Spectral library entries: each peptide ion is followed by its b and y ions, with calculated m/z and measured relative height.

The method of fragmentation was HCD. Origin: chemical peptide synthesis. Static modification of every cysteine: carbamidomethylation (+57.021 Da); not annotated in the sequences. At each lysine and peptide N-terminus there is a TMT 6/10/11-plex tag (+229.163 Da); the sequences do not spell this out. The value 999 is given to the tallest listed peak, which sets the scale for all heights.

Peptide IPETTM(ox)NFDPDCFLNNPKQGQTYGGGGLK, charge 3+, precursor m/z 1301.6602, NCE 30
1305.181 <999> (y20++)
343.254 <519> (b1)
1294.619 <410> (b9)
875.007 <400> (y13++)
1199.141 <240> (y18++)
1166.637 <200> (y10)
717.446 <120> (y6)
932.028 <120> (y14++)
989.050 <120> (y15++)
376.276 <110> (y1)
880.509 <70> (y7)
981.557 <70> (y8)
1045.592 <70> (y16++)
1362.694 <70> (y21++)
569.350 <60> (b3)
1506.698 <60> (b11)
1780.863 <50> (y28++)
660.424 <40> (y5)
670.397 <40> (b4)
1109.615 <40> (y9)
1179.592 <40> (b8)
1256.655 <40> (y19++)
1369.172 <40> (b19++)
546.381 <30> (y3)
771.445 <30> (b5)
1032.523 <30> (b7)
1119.126 <30> (y17++)
1436.229 <30> (y22++)
1593.767 <30> (b23++)
489.360 <20> (y2)
603.403 <20> (y4)
918.480 <20> (b6)

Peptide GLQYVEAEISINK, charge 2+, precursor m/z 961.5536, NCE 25
818.461 <999> (y12++)
761.919 <430> (y11++)
376.276 <400> (y1)
690.435 <360> (y4)
1132.641 <350> (y8)
919.509 <330> (b6)
490.319 <310> (y2)
790.466 <290> (b5)
1232.672 <280> (b9)
1003.599 <270> (y7)
1119.588 <270> (b8)
1635.916 <270> (y12)
803.519 <260> (y5)
691.398 <240> (b4)
1522.831 <220> (y11)
400.276 <200> (b2)
1546.831 <200> (b12)
528.334 <190> (b3)
1394.773 <180> (y10)
1231.710 <170> (y9)
990.546 <140> (b7)
932.561 <130> (y6)
603.403 <100> (y3)
1319.704 <100> (b10)

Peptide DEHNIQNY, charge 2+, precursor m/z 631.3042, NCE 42
363.174 <999> (b4++)
474.240 <559> (b2)
611.299 <519> (b3)
725.342 <360> (b4)
345.197 <190> (b1)
419.716 <100> (b5++)
182.081 <40> (y1)
838.426 <40> (b5)
483.746 <20> (b6++)
296.124 <10> (y2)

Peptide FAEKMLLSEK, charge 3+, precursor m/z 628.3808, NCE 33
589.854 <999> (b6++)
646.396 <819> (b7++)
592.350 <679> (y3)
533.312 <500> (b5++)
754.433 <470> (b9++)
705.434 <450> (y4)
753.952 <390> (y9++)
653.912 <300> (y7++)
376.276 <280> (y1)
818.518 <220> (y5)
467.792 <210> (b4++)
377.239 <200> (b1)
577.318 <190> (b3)
689.912 <180> (b8++)
718.433 <180> (y8++)
505.318 <140> (y2)
448.276 <80> (b2)
949.559 <80> (y6)

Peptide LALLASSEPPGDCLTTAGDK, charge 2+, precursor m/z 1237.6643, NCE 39
527.375 <999> (b3)
414.291 <839> (b2)
376.276 <729> (y1)
640.460 <729> (b4)
711.497 <480> (b5)
343.254 <430> (b1)
548.324 <280> (y3)
1014.603 <260> (b8)
798.529 <250> (b6)
1460.725 <240> (y12)
730.866 <220> (y12++)
619.361 <210> (y4)
720.409 <190> (y5)
821.457 <170> (y6)
1094.571 <160> (y8)
885.561 <150> (b7)
1363.672 <100> (y11)
491.303 <80> (y2)
934.541 <60> (y7)
1266.620 <50> (y10)
682.340 <40> (y11++)
1111.656 <30> (b9)
1209.598 <30> (y9)
1763.832 <10> (y15)

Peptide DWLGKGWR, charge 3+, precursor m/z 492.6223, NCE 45
345.197 <999> (b1)
175.119 <679> (y1)
531.276 <509> (b2)
566.335 <210> (y7++)
644.361 <190> (b3)
701.382 <130> (b4)
418.220 <120> (y3)
529.824 <120> (b5++)
558.334 <110> (b6++)
832.499 <80> (y5)
361.198 <70> (y2)
416.753 <70> (y5++)
473.295 <70> (y6++)
945.583 <50> (y6)
388.242 <20> (y4++)
1131.662 <10> (y7)

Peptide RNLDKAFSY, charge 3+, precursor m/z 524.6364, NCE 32
364.716 <999> (b4++)
844.477 <480> (y5)
269.113 <410> (y2)
652.398 <410> (b7++)
182.081 <370> (y1)
578.864 <230> (b6++)
728.425 <210> (b4)
695.914 <190> (b8++)
250.661 <120> (b2++)
543.345 <110> (b5++)
193.639 <70> (b1++)
959.504 <70> (y6)
307.203 <60> (b3++)
1072.588 <60> (y7)
1186.631 <40> (y8)
416.182 <30> (y3)

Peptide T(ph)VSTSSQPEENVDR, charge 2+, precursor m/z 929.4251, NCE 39
175.119 <999> (y1)
858.395 <330> (y7)
411.184 <270> (b1)
503.257 <270> (y4)
1348.598 <210> (y12)
632.300 <180> (y5)
1447.666 <150> (y13)
1160.518 <100> (y10)
1073.486 <80> (y9)
1261.566 <80> (y11)
290.146 <70> (y2)
389.214 <60> (y3)
986.454 <40> (y8)
510.253 <20> (b2)
761.342 <20> (y6)
872.396 <20> (b6)
1000.455 <20> (b7)
1568.704 <20> (b12)

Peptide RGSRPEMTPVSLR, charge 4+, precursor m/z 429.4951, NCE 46
175.119 <999> (y1)
375.235 <619> (y3)
304.845 <549> (b6+++)
456.764 <430> (b6++)
474.303 <360> (y4)
571.356 <320> (y5)
288.203 <140> (y2)
522.285 <130> (b7++)
530.325 <110> (b3)
343.717 <80> (b4++)
348.525 <70> (b7+++)
392.243 <70> (b5++)
193.639 <60> (b1++)
386.271 <60> (b1)
261.831 <50> (b5+++)
382.208 <50> (b8+++)
229.480 <40> (b4+++)
265.666 <30> (b3++)
222.150 <20> (b2++)
572.808 <20> (b8++)
286.182 <10> (y5++)
414.559 <10> (b9+++)
515.273 <10> (y9++)
672.404 <10> (y6)
803.444 <10> (y7)

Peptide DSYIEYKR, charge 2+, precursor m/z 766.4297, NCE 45
595.292 <999> (b3)
175.119 <889> (y1)
345.197 <869> (b1)
432.229 <749> (b2)
837.419 <649> (b5)
708.377 <490> (b4)
1187.662 <340> (y7)
695.440 <290> (y3)
1000.482 <130> (b6)
532.377 <110> (y2)
824.483 <110> (y4)
594.335 <90> (y7++)
937.567 <80> (y5)
1100.630 <60> (y6)
412.745 <10> (y4++)
469.287 <10> (y5++)
550.819 <10> (y6++)

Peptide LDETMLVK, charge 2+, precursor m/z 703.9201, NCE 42
376.276 <999> (y1)
458.281 <839> (b2)
819.412 <559> (b5)
688.371 <529> (b4)
475.344 <440> (y2)
587.324 <430> (b3)
343.254 <340> (b1)
932.496 <340> (b6)
588.428 <260> (y3)
719.469 <120> (y4)
1031.564 <100> (b7)
949.559 <80> (y6)
1064.586 <80> (y7)

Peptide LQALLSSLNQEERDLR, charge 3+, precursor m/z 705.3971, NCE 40
288.203 <999> (y2)
655.434 <799> (b4)
542.350 <759> (b3)
175.119 <569> (y1)
343.254 <400> (b1)
471.313 <390> (b2)
913.994 <330> (b14++)
768.518 <280> (b5)
855.550 <160> (b6)
886.469 <160> (y15++)
280.169 <140> (y4++)
344.690 <120> (y5++)
403.230 <120> (y3)
942.582 <120> (b7)
822.439 <100> (y14++)
970.536 <90> (b15++)
730.379 <70> (y12++)
786.921 <70> (y13++)
530.263 <50> (y8++)
559.331 <50> (y4)
673.837 <50> (y11++)
688.374 <50> (y5)
1346.666 <50> (y11)
1169.709 <40> (b9)
473.241 <30> (y7++)
630.321 <30> (y10++)
945.475 <30> (y7)
1259.634 <30> (y10)
1459.750 <30> (y12)
1555.853 <30> (b12)
586.805 <20> (y9++)
817.416 <20> (y6)
1572.834 <20> (y13)
1297.768 <10> (b10)

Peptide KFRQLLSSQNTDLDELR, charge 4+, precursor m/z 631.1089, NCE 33
645.357 <999> (y5)
532.273 <854> (y4)
554.335 <854> (b10+++)
760.384 <818> (y6)
516.320 <708> (b9+++)
773.977 <690> (b9++)
288.203 <618> (y2)
626.360 <581> (b12+++)
417.246 <509> (y3)
709.948 <509> (b8++)
861.431 <418> (y7)
830.999 <400> (b10++)
666.432 <363> (b7++)
175.119 <327> (y1)
975.474 <309> (y8)
473.634 <291> (b8+++)
444.624 <218> (b7+++)
415.613 <164> (b6+++)
588.017 <164> (b11+++)
939.036 <164> (b12++)
566.374 <145> (b5++)
702.397 <73> (b14+++)
294.218 <54> (b1++)
377.918 <54> (b5+++)
445.802 <54> (b3++)
664.054 <54> (b13+++)
323.182 <36> (y5++)
340.224 <36> (b4+++)
509.832 <36> (b4++)
745.411 <36> (b15+++)
783.106 <36> (b16+++)
587.428 <18> (b1)